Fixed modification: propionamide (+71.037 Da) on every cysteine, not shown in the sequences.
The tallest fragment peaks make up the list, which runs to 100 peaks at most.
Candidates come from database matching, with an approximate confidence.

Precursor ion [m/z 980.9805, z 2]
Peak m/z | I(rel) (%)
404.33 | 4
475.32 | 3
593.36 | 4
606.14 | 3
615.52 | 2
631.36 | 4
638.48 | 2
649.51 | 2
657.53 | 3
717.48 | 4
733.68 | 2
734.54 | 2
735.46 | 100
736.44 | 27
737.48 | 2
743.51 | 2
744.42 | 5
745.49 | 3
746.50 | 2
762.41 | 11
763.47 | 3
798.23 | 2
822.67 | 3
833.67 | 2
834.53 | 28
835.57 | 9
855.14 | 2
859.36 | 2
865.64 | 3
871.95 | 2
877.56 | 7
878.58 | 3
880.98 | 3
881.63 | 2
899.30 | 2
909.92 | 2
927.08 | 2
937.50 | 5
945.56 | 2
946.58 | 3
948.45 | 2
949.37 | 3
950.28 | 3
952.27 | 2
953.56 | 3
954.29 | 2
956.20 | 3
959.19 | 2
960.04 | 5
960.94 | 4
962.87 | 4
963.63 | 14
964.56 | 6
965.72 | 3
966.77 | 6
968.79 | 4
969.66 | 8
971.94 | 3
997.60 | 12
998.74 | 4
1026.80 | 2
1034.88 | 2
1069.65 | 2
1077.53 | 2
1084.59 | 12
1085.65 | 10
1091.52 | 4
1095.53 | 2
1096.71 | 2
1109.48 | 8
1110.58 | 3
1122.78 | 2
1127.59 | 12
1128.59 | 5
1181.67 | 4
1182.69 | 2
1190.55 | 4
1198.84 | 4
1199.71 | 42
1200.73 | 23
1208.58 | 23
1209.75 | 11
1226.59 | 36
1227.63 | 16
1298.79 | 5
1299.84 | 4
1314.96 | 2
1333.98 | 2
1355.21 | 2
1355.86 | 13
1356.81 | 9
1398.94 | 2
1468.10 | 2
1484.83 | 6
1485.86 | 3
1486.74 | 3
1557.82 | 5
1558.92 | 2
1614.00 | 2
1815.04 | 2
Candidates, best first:
1. LSFEEGVDSYVPYAGSLK (prob. 99%)
Mods: none
Molecular formula: C90H133N19O30
Explained intensity: 76%
Bond coverage: 13 of 17
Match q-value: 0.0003
Order not shown by the fragments: L1-S2, F3-E4, G15-L17
Ions assigned: [(404.33, "y4+"), (475.32, "y5+ +A"), (638.48, "y6+ +Y"), (735.46, "y7+ +P"), (834.53, "y8+ +V"), (997.60, "y9+ +Y"), (1084.59, "y10+ +S"), (1199.71, "y11+ +D"), (1298.79, "y12+ +V"), (1355.86, "y13+ +G"), (1484.83, "y14+ +E"), (880.98, "y16++ +FE"), (762.41, "b7+"), (877.56, "b8+ +D"), (964.56, "b9+ +S"), (1127.59, "b10+ +Y"), (1226.59, "b11+ +V"), (1486.74, "b13+ +PY"), (1557.82, "b14+ +A"), (1815.04, "b17+ +GSL"), (717.48, "y7-H2O+"), (1181.67, "y11-H2O+"), (744.42, "b7-H2O+"), (946.58, "b9-H2O+"), (1109.48, "b10-H2O+"), (1208.58, "b11-H2O+"), (736.44, "y7+ isotope"), (745.49, "b7-H2O+ isotope"), (763.47, "b7+ isotope"), (835.57, "y8+ isotope"), (878.58, "b8+ isotope"), (965.72, "b9+ isotope"), (998.74, "y9+ isotope"), (1085.65, "y10+ isotope"), (1110.58, "b10-H2O+ isotope"), (1128.59, "b10+ isotope"), (1200.73, "y11+ isotope"), (1209.75, "b11-H2O+ isotope"), (1227.63, "b11+ isotope"), (1299.84, "y12+ isotope"), (1356.81, "y13+ isotope"), (1485.86, "y14+ isotope"), (1558.92, "b14+ isotope")]

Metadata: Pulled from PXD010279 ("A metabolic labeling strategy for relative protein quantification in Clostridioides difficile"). The biological material was derived from Clostridioides difficile 630. Conditions of this sample: strain: 630Δerm; material: cells; extract: cytosolic protein fraction; medium: brain heart infusion (BHI) complex medium; time: late exponential phase; internal standard: 15N-labelled cells grown on 15N-CDCM. The proteins underwent trypsin digestion. Note that the data were acquired on LTQ Orbitrap Velos with CID fragmentation. Fragment masses are of low resolution, good to about 0.5 m/z.